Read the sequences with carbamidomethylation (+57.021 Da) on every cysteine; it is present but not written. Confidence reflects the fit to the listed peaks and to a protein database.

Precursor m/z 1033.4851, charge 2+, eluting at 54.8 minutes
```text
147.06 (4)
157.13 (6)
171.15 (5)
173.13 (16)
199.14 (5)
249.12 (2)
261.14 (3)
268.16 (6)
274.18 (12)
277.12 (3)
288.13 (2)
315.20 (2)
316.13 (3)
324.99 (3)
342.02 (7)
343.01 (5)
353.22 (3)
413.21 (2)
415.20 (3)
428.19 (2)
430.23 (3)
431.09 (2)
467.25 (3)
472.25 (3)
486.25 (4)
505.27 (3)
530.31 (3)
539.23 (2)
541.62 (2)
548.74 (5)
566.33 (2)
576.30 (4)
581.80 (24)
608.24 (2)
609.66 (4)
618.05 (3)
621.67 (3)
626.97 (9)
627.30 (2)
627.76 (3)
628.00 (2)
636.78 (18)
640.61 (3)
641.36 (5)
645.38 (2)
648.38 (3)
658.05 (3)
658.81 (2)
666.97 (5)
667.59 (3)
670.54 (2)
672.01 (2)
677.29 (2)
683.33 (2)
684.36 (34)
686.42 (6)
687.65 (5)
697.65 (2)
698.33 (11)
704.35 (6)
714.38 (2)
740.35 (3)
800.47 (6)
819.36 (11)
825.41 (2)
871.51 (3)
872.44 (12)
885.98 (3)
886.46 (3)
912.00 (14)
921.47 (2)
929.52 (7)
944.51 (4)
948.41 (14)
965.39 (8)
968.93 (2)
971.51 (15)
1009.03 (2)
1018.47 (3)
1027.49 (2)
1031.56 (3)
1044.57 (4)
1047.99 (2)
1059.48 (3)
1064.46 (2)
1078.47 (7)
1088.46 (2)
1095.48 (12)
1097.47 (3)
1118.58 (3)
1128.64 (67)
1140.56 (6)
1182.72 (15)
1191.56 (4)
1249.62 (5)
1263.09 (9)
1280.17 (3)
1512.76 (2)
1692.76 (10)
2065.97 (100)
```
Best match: IKVETDEGVFEEEMDAPK [0.90]
Elemental formula: C89H140N20O34S | Precursor mass error: -0.2 ppm | Backbone bonds with an ion: 6 of 17 | Order not fixed by the main ion series: I1-G8, E12-M14, A16-K18
Identified fragments: 315.20 = y3, 430.23 = y4, 819.36 = y7, 948.41 = y8, 1095.48 = y9, 872.44 = b8, 971.51 = b9, 486.25 = b9(2+), 1118.58 = b10, 539.23 = y9-H2O(2+), 2065.97 = parent

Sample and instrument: The sample is from Cuniculiplasma divulgatum. Sample conditions: strain: S5 (JCM 30642T); material: cells; medium: modified DSMZ medium 88. Digestion enzyme: trypsin.